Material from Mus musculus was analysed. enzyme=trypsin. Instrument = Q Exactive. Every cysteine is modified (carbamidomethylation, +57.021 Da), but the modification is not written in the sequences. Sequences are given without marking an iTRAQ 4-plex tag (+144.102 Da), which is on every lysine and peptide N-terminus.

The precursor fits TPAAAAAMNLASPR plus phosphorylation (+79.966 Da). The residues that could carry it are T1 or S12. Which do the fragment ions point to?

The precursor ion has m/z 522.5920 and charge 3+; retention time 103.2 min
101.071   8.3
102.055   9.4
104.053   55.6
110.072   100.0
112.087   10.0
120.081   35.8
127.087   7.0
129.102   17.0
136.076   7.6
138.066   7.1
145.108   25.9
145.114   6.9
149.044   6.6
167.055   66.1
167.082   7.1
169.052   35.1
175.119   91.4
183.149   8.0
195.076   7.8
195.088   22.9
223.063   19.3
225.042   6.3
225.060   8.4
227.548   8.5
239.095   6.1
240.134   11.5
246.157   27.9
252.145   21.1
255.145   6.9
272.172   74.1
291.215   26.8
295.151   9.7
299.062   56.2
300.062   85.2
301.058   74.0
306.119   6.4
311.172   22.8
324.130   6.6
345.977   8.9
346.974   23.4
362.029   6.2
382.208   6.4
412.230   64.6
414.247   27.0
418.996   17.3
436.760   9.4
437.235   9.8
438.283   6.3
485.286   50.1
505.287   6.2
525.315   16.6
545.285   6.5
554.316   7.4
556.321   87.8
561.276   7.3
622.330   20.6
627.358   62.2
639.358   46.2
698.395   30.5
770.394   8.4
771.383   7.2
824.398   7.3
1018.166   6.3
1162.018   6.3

A modification at S12 accounts for b4 at 485.286, b5 at 556.321 and b6 at 627.358, whereas one at T1 does not. Modified at S12: TPAAAAAMNLAS(ph)PR.

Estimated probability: 0.99
Interpreted peaks:
| m/z | ion |
|---|---|
| 175.119 | y1 |
| 272.172 | y2 |
| 246.157 | b1 |
| 414.247 | b3 |
| 485.286 | b4 |
| 556.321 | b5 |
| 627.358 | b6 |
| 698.395 | b7 |
| 255.145 | y2-NH3 |
| 412.230 | y4-H3PO4 |
| 525.315 | y5-H3PO4 |
| 639.358 | y6-H3PO4 |
| 770.394 | y7-H3PO4 |
| 240.134 | internal PAA |
| 311.172 | internal PAAA |
| 382.208 | internal PAAAA |
| 104.053 | immonium M |
| 112.087 | immonium R-NH3 |
| 145.108 | whole tag |